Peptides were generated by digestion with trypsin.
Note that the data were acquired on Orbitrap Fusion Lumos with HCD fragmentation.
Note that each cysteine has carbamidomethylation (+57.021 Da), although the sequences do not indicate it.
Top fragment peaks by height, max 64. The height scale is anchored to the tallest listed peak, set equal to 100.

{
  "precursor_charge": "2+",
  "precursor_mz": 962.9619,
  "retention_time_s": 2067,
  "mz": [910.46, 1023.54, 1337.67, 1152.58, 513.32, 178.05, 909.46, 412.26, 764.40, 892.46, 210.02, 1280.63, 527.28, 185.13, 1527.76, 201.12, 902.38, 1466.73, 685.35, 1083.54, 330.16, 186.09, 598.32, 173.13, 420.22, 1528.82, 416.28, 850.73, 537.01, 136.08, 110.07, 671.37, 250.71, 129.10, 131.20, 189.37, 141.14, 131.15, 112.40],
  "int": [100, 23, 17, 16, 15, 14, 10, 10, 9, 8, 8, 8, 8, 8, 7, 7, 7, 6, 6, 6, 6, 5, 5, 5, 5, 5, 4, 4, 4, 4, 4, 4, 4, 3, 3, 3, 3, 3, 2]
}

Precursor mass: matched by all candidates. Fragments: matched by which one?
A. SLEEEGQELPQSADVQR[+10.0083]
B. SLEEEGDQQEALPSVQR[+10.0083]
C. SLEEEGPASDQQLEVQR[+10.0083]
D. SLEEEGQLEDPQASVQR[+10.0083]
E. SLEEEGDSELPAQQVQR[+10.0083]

A
The b and y ions that match come to 14 for A, 7 for B, 7 for C, 9 for D and 7 for E.

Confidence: 99%
Ions assigned: 185.13 (y1) | 412.26 (y3) | 527.28 (y4) | 598.32 (y5) | 685.35 (y6) | 910.46 (y8) | 1023.54 (y9) | 1152.58 (y10) | 1280.63 (y11) | 1337.67 (y12) | 1466.73 (y13) | 201.12 (b2) | 330.16 (b3) | 902.38 (b8) | 892.46 (y8-H2O) | 173.13 (a2) | 186.09 (int. GQ)